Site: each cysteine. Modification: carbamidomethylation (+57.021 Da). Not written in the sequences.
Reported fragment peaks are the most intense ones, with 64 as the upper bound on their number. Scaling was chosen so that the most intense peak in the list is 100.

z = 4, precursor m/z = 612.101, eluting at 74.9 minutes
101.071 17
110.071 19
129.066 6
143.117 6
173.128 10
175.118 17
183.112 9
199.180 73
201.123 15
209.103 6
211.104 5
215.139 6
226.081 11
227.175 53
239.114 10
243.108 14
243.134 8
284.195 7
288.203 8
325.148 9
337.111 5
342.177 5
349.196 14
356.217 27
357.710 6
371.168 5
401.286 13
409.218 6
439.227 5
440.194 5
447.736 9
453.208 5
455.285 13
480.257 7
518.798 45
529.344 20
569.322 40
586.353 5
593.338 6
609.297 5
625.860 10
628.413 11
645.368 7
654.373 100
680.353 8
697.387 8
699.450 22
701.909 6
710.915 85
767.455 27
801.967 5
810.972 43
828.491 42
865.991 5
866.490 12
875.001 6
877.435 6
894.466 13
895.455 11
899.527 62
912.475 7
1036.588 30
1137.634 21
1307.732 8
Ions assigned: 101.071 = immonium Q; 110.071 = immonium H; 173.128 = internal-SL-CO; 175.118 = y1; 183.112 = internal-SL-H2O; 199.180 = a2; 201.123 = internal-SL; 209.103 = internal-HA; 215.139 = internal-LT; 227.175 = b2; 239.114 = internal-TH; 243.108 = internal-NQ; 243.134 = internal-LE; 284.195 = internal-LLG; 288.203 = y2; 342.177 = internal-VNQ; 356.217 = b3; 371.168 = internal-NQQ; 401.286 = y3; 409.218 = internal-GLTH; 455.285 = b4; 518.798 = y9 2+; 529.344 = y4; 569.322 = b5; 625.860 = y11 2+; 628.413 = y5; 645.368 = y12-H2O 2+; 654.373 = y12 2+; 680.353 = b6-NH3; 697.387 = b6; 699.450 = y6; 701.909 = y13-H2O 2+; 710.915 = y13 2+; 767.455 = y14 2+; 801.967 = y15-H2O 2+; 810.972 = y15 2+; 828.491 = y7; 865.991 = y16-H2O 2+; 866.490 = y16-NH3 2+; 875.001 = y16 2+; 894.466 = b8-H2O; 895.455 = b8-NH3; 899.527 = y8; 912.475 = b8; 1036.588 = y9; 1137.634 = y10; 1307.732 = y12
Candidate sequences:
- LLEVNQQSLLGLTHAEAVQLLR, 99%
PTMs: none; Chemical formula: C108H185N31O33; Calculated monoisotopic mass: 2444.3751 Da; Explained intensity: 90%; Observed mass: 2444.375 Da; Order not shown by the fragments: none

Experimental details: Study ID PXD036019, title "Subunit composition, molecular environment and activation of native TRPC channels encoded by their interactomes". Organisms in this study: Mus musculus and Rattus norvegicus. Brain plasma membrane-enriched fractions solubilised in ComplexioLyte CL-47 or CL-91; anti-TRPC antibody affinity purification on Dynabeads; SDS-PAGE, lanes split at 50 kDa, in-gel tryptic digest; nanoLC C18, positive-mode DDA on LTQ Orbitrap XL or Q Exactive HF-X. Experimental condition: material: brain plasma membrane-enriched fraction; genotype: TRPC1 knockout; treatment: affinity purification with anti-TRPC1 antibodies (1A+1B); extract: solubilised in ComplexioLyte CL-91. For digestion, trypsin was used.